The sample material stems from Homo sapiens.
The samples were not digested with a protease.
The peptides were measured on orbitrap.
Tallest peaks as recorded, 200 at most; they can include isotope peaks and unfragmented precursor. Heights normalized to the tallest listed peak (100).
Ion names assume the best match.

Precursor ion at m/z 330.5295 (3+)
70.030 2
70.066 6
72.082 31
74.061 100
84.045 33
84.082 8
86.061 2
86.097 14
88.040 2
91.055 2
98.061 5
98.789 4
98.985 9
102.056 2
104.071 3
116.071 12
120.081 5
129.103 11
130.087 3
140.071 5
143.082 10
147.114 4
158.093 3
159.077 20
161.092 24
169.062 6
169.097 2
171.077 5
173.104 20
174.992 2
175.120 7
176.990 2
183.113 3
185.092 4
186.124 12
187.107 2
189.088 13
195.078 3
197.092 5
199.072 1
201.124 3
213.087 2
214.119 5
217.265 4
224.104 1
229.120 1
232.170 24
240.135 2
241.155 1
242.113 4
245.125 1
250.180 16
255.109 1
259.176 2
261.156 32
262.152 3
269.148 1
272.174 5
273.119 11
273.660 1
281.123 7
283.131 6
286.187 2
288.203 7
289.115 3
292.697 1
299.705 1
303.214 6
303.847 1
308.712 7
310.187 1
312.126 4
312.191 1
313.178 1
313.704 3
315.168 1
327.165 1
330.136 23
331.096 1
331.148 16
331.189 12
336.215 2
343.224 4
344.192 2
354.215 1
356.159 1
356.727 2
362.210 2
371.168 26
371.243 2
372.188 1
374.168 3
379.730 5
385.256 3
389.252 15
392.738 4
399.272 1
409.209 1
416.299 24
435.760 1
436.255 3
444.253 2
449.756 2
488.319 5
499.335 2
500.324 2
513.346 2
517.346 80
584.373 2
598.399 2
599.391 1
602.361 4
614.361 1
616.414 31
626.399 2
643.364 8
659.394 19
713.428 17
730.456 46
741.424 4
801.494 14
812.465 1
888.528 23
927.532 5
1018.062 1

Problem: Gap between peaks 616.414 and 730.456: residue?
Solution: A difference of 114.042 is observed; it matches asparagine (N), residue mass 114.043.

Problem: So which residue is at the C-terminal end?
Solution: Lysine, written K.

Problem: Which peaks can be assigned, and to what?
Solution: y1 +K 147.11; y1++ 74.06; y2 +R 303.21; y3 +I 416.30; y4 +T 517.35; y4++ 259.18; y5 +V 616.41; y5++ 308.71; y6 +N 730.46; y7 +A 801.49; y8 +S 888.53; b2 +TS 189.09; b4 +AN 374.17; y1-H2O 129.10; y1-NH3 130.09; y2-NH3 286.19; y3-NH3 399.27; y4-H2O 499.34; y4-NH3 500.32; y5-H2O 598.40; y5-NH3 599.39; y5-H2O++ 299.71; y6-NH3 713.43; y6-H2O++ 356.73; y7-NH3++ 392.74; y8-H2O++ 435.76; y8-NH3++ 436.26; b2-H2O 171.08; b3-H2O 242.11; b4-H2O 356.16; a2 161.09; int(SA) 159.08; int(VT-H2O) 183.11; int(NV-CO) 186.12; int(VT) 201.12; int(NV) 214.12; int(SAN-H2O) 255.11; int(SAN) 273.12; int(NVT) 315.17; int(TIR) 371.24; int(SANV) 372.19; imm. V 72.08; imm. K-NH3 84.08; imm. L/I 86.10

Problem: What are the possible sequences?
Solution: TSANVTIRK
Posterior probability: 0.99

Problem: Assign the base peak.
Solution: Ion: y1++. m/z: 74.061. Corresponds to the last residue (K), charge 2+.

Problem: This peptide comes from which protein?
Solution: Cytoskeleton-associated protein 2 (CKAP2, Q8WWK9), residues 275 to 283.